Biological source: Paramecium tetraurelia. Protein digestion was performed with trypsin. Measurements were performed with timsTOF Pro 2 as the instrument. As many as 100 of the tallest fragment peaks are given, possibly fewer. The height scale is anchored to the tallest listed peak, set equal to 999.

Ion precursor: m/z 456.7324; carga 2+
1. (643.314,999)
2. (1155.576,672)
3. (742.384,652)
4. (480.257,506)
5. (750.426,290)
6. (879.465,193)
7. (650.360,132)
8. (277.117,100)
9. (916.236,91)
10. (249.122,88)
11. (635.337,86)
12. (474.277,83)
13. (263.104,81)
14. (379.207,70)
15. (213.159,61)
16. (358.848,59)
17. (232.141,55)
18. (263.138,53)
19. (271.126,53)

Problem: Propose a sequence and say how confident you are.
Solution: FDAVTFGR, secure, 99%

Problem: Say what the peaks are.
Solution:
- y2, 232.141
- b2, 263.104
- y3, 379.207
- y4, 480.257
- y6, 650.360

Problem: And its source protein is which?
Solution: NADH:flavin oxidoreductase/NADH oxidase N-terminal domain-containing protein (GSPATT00005793001, A0BVI0), residues 318 to 325.

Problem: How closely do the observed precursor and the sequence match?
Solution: The m/z calculates to 456.7323, so the error is +0.1 ppm.